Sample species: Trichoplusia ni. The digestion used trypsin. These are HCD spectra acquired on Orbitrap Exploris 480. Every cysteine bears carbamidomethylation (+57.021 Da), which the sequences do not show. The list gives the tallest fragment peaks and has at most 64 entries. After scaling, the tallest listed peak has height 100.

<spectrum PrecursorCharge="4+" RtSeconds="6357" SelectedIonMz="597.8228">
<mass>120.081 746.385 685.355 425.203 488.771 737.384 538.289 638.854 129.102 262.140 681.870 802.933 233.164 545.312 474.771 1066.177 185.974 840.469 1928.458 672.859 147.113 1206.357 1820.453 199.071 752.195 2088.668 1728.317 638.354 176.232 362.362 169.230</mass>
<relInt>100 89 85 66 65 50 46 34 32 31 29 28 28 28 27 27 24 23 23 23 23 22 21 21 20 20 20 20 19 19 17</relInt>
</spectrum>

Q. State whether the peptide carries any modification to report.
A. No, nothing to report.

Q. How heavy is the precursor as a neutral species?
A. A neutral mass of 2387.262 Da follows from (m/z − 1.00728) × 4.

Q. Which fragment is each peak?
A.
ion	m/z
immonium F	120.081
y1-H2O+	129.102
y1+	147.113
y2+	262.140
y3+	425.203
b9++	488.771
y4+	538.289
b10++	545.312
b11++	638.354
b12-H2O++	672.859
b12++	681.870
y5+	685.355
b13-H2O++	737.384
b13++	746.385
b14++	802.933

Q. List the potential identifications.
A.
1) VLRAAEQAHLWSELVFLYDK: 0.99

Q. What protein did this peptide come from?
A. Clathrin heavy chain (LOC113493842, A0A7E5VH70), residues 1355 to 1374.

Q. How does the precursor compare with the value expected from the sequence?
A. Calculated m/z 597.8232 implies an error of -0.7 ppm.

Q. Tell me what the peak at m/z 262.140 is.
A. Ion y2+ is the peak at m/z 262.140: the last 2 residues (DK), charge 1+.

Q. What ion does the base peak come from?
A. Ion immonium F is the peak at m/z 120.081: the immonium ion of phenylalanine.